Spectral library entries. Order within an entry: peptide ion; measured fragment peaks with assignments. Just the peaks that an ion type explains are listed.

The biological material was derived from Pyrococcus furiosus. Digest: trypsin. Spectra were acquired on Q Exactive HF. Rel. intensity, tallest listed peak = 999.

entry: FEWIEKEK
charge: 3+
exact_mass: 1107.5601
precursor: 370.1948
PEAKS
120.081 <999> "Imm-F"
129.103 <158> "y(1)-H2O"
147.113 <40> "y(1)"
159.090 <147> "Imm-W"
249.124 <85> "a(2)"
258.146 <84> "y(2)-H2O"
276.156 <70> "y(2)"
387.190 <23> "internal-EKE"
404.251 <58> "y(3)"
472.247 <35> "y(7)-H2O^2"
500.274 <26> "internal-IEKE"
515.284 <48> "y(4)-H2O"
533.295 <90> "y(4)"
646.378 <83> "y(5)"
Probability correct: 99%

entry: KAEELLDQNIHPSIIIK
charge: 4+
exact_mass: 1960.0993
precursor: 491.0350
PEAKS
110.072 <551> "Imm-H"
129.103 <754> "y(1)-H2O"
130.086 <654> "y(1)-NH3"
147.111 <894> "y(1)"
200.140 <304> "b(2)"
244.094 <576> "internal-DQ"
260.198 <312> "y(2)"
298.175 <156> "internal-PSI"
311.173 <246> "b(3)-H2O"
358.138 <352> "internal-DQN"
372.178 <133> "internal-EEL"
373.282 <129> "y(3)"
404.256 <175> "y(7)^2"
411.260 <252> "internal-PSII"
458.225 <553> "b(4)"
543.311 <247> "a(5)"
553.298 <498> "b(5)-H2O"
571.309 <999> "b(5)"
639.369 <223> "y(11)^2"
670.452 <751> "y(6)"
807.506 <150> "y(7)"
Probability correct: 99%